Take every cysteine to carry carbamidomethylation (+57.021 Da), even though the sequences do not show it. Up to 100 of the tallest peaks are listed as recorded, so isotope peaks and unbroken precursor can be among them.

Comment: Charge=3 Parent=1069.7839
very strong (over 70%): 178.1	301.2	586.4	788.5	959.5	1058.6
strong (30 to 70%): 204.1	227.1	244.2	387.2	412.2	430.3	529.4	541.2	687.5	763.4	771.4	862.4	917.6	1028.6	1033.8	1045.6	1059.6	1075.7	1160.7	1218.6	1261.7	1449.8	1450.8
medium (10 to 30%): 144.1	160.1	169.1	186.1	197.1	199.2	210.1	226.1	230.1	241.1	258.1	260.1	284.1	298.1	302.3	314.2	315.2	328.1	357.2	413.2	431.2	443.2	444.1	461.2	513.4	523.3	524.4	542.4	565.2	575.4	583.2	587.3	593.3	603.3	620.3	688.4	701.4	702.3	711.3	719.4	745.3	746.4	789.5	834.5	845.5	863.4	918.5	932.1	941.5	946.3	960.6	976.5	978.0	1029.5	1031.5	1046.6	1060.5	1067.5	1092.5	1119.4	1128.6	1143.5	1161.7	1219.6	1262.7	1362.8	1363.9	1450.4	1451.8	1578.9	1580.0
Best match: VPTDECCPVCPEGQESTTDQETTGVEGPK
Confidence: 99%
Mods: only the fixed ones | Chemical formula: C128H203N35O55S3 | Calculated monoisotopic mass: 3206.3326 Da | Bonds covered: 20 of 28
Identified fragments: 197.1 b2, 244.2 y2, 298.1 b3, 301.2 y3, 430.3 y4, 431.2 y4 13C, 524.4 b5-H2O, 529.4 y5, 586.4 y6, 587.3 y6 13C, 687.5 y7, 688.4 y7 13C, 788.5 y8, 789.5 y8 13C, 862.4 b7, 863.4 b7 13C, 917.6 y9, 918.5 y9 13C, 941.5 b8-H2O, 959.5 b8, 960.6 b8 13C, 1028.6 y10-NH3, 1029.5 y10-NH3 13C, 1045.6 y10, 1046.6 y10 13C, 1058.6 b9, 1059.6 b9 13C, 1075.7 y20^2, 1160.7 y11, 1161.7 y11 13C, 1218.6 b10, 1219.6 b10 13C, 1261.7 y12, 1262.7 y12 13C, 1362.8 y13, 1363.9 y13 13C, 1449.8 y14, 1578.9 y15, 1580.0 y15 13C

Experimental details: The digesting enzyme was trypsin. Precursor fragmentation: HCD. Fragments were measured at unit resolution, so match them within 0.5 m/z.